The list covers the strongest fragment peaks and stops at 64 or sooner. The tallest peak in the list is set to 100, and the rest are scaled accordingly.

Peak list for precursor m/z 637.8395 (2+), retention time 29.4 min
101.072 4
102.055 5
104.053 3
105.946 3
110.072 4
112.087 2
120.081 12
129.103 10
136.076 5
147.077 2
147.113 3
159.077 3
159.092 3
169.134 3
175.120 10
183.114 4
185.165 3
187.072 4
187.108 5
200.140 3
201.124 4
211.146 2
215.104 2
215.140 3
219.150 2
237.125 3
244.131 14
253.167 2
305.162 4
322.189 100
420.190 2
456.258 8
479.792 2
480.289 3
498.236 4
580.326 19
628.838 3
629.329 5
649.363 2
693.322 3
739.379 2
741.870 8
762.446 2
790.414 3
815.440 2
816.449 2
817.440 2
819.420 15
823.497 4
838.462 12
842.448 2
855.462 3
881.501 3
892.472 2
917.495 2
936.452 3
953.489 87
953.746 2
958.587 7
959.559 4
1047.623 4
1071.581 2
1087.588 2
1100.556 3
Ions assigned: 175.120 -> y(1)+; 322.189 -> y(2)+; 819.420 -> y(6)+; 580.326 -> y(9)++; 187.072 -> b(2)+; 456.258 -> b(4)+; 838.462 -> b(7)+; 953.489 -> b(8)+; 1100.556 -> b(9)+; 305.162 -> y(2)-NH3+; 420.190 -> y(3)-NH3+; 1071.581 -> y(8)-NH3+; 159.077 -> a(2)+; 628.838 -> prec-H2O++; 629.329 -> prec-NH3++; 187.108 -> VD-CO internal; 215.104 -> VD internal; 498.236 -> PWVD internal; 112.087 -> imm R-NH3; 120.081 -> imm F; 159.092 -> imm W
Peptide call: DALRPWVDFR (0.99)
Calculated monoisotopic mass: 1273.6568 Da; Precursor mass error: +6.0 ppm; Matched intensity: 67%; Bond coverage: 6 of 9; Protein match: Hydrogenase expression/formation protein HypD (DEACI_0829, A0A8S0XVB3); Precursor neutral mass: 1273.664 Da; Residues the ladder does not order: L3-R4, P5-V7

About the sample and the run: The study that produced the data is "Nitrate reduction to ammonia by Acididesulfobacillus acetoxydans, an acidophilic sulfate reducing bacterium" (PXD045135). Taxonomy: Acididesulfobacillus acetoxydans. Proteins were cut into peptides with trypsin. Instrument = Orbitrap Exploris 480; fragmentation = HCD.